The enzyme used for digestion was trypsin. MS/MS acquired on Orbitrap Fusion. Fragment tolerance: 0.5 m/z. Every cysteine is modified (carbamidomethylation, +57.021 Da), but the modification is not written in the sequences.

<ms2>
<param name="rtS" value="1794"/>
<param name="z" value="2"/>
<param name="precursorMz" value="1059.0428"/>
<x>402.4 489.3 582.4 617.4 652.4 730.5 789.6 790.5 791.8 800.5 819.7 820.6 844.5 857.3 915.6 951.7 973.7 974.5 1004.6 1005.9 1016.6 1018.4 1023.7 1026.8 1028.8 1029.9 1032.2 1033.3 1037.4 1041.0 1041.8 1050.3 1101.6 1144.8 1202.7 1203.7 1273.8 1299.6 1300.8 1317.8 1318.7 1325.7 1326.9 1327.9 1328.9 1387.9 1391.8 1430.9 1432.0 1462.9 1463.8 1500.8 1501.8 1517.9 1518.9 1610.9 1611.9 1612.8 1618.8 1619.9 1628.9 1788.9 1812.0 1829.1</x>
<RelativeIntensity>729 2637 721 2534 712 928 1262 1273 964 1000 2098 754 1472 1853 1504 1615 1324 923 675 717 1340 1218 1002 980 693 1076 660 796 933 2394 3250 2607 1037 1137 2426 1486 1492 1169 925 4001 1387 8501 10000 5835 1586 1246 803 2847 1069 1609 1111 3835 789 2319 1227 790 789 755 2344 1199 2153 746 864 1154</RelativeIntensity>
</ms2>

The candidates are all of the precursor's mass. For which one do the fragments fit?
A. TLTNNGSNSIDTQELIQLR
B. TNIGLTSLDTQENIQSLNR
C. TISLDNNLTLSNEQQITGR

B fits best. The counts of b and y ions that match are 2 for A, 23 for B and 2 for C.

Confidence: 99%
Fragment ions:
402.4  y3
489.3  y4
582.4  b6-H2O
617.4  y5
730.5  y6
800.5  b8
844.5  y7
915.6  b9
951.7  y17(2+)
973.7  y8
974.5  y8 M+1
1016.6  b10
1050.3  precursor-H2O(2+)
1101.6  y9
1144.8  b11
1202.7  y10
1203.7  y10 M+1
1273.8  b12
1299.6  y11-H2O
1300.8  y11-H2O M+1
1317.8  y11
1318.7  y11 M+1
1387.9  b13
1430.9  y12
1432.0  y12 M+1
1500.8  b14
1501.8  b14 M+1
1517.9  y13
1518.9  y13 M+1
1610.9  b15-H2O
1618.8  y14
1619.9  y14 M+1
1628.9  b15
1788.9  y16
1812.0  b17-NH3
1829.1  b17